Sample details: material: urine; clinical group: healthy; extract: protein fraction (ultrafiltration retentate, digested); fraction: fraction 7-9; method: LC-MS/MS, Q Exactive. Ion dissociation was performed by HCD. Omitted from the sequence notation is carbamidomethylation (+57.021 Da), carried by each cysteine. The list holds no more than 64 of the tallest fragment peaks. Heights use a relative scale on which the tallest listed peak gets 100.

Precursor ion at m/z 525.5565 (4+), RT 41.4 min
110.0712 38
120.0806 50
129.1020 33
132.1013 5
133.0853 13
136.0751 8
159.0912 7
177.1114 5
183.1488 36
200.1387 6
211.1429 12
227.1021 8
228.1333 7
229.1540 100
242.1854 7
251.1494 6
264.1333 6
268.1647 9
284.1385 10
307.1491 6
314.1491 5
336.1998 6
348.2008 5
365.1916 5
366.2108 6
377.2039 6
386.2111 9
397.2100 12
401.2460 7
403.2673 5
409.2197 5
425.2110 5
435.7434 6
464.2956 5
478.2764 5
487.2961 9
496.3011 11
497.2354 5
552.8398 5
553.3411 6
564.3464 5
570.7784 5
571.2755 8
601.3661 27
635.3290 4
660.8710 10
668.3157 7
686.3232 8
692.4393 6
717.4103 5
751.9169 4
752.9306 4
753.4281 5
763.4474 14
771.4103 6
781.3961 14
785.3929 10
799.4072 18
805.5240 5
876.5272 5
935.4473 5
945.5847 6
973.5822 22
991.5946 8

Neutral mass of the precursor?
2098.197 Da, the result of (m/z minus 1.00728) times 4.

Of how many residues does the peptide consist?
A total of 19 residues.

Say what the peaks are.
[(132.1013, "y1 +L"), (229.1540, "y2 +P"), (366.2108, "y3 +H"), (564.3464, "y5 +VV"), (692.4393, "y6 +K"), (805.5240, "y7 +L"), (403.2673, "y7(2+)"), (991.5946, "y9 +GE"), (496.3011, "y9(2+)"), (552.8398, "y10(2+) +L"), (601.3661, "y11(2+) +P"), (401.2460, "y11(3+)"), (228.1333, "b2 +IN"), (478.2764, "b4 +LH"), (799.4072, "b7 +SSF"), (211.1429, "y2-H2O"), (348.2008, "y3-H2O"), (973.5822, "y9-H2O"), (487.2961, "y9-H2O(2+)"), (781.3961, "b7-H2O"), (200.1387, "a2"), (771.4103, "a7"), (242.1854, "internal LK"), (251.1494, "internal LH"), (268.1647, "internal PLG"), (336.1998, "internal VVH"), (365.1916, "internal NLH"), (425.2110, "internal LHSS"), (464.2956, "internal KVVH"), (110.0712, "Imm-H"), (120.0806, "Imm-F"), (553.3411, "y10(2+) isotope")]

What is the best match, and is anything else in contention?
INLHSSFVPLGELKVVHPL
Probability: 99%